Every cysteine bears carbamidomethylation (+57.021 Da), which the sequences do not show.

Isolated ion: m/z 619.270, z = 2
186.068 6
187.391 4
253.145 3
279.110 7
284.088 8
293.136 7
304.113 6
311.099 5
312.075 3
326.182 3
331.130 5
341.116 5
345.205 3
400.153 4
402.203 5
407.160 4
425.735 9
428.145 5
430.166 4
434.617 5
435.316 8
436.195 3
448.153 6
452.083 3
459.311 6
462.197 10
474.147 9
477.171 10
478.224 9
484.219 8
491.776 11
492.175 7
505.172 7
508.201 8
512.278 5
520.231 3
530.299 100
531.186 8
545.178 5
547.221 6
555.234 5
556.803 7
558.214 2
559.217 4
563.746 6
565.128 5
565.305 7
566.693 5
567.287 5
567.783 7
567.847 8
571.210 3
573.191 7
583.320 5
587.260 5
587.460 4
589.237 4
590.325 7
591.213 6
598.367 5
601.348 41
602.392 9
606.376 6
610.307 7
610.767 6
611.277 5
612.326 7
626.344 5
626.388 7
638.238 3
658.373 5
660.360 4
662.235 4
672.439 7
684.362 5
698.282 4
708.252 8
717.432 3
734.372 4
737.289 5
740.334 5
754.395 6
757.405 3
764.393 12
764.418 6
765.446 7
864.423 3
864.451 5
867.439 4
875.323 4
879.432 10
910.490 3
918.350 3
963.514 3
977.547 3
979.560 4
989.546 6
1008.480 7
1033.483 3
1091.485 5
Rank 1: GGDEDYAPGTQK
Assignment confidence: probable, 90%
Modifications: none
Chemical formula: C51H76N14O22
Explained intensity: 24%
Backbone bonds with an ion: 4 of 11
Observed mass: 1236.525 Da
Order not shown by the fragments: G1-D3, Y6-A7, P8-K12
Ions assigned: b4-H2O at 341.116; b5 at 474.147; y5-H2O at 512.278; y5 at 530.299; y6-H2O at 583.320; precursor-NH3(2+) at 610.767; b7 at 708.252; y7 at 764.393; y8 at 879.432; y9 at 1008.480

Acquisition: Source species: Arabidopsis thaliana. Experimental condition: material: seedlings; time: 10 days; extract: anti-GFP immunoprecipitation. Cleaved with trypsin. Run on timsTOF Pro, fragmented with CID.